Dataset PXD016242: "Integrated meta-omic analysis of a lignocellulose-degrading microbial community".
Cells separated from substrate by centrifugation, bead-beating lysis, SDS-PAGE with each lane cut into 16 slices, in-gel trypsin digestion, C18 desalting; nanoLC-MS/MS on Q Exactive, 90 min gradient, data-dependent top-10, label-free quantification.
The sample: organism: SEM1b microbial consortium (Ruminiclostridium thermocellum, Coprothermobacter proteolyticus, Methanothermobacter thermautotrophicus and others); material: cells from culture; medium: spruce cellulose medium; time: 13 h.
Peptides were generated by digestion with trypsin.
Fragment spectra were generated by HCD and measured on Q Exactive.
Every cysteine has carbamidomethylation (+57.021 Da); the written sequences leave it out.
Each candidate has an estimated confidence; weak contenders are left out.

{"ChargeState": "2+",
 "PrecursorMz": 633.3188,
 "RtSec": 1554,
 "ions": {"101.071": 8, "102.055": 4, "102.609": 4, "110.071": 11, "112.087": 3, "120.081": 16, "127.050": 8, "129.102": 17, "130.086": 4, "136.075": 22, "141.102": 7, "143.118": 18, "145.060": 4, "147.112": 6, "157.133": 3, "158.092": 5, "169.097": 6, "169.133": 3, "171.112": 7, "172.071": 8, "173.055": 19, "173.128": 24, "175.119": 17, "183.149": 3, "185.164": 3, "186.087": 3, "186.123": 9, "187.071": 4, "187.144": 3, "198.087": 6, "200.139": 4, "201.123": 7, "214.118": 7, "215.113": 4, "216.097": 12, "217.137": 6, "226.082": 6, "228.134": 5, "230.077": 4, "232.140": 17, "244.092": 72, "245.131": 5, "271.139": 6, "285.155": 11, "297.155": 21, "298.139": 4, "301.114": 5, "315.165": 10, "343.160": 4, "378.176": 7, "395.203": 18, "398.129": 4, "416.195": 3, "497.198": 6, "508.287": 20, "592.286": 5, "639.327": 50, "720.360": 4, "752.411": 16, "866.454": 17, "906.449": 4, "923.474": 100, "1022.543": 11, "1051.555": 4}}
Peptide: GDAVGNIMLYGR, probability 0.99
Modifications: none | Molecular formula: C54H88N16O17S | Theoretical neutral mass: 1264.6234 Da | Share of listed intensity explained: 71% | Bond coverage: 10 of 11 | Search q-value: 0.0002 | From protein: Homoserine dehydrogenase (Cthe_0290, A3DC50) | Protein positions: 288-299 | Order not shown by the fragments: G1-D2
Interpreted peaks: 112.087 R-NH3 immonium; 136.075 Y immonium; 143.118 AV-CO internal; 145.060 a2; 158.092 y1-NH3; 171.112 AV internal; 172.071 GN internal; 173.055 b2; 175.119 y1; 187.071 DA internal; 200.139 NI-CO internal; 215.113 y2-NH3; 216.097 a3; 217.137 IM-CO internal; 226.082 b3-H2O; 228.134 NI internal; 232.140 y2; 244.092 b3; 245.131 IM internal; 271.139 VGN internal; 285.155 GNI internal; 315.165 a4; 343.160 b4; 378.176 y3-NH3; 395.203 y3; 416.195 GNIM internal; 497.198 b6-NH3; 508.287 y4; 639.327 y5; 752.411 y6; 866.454 y7; 906.449 y8-NH3; 923.474 y8; 1022.543 y9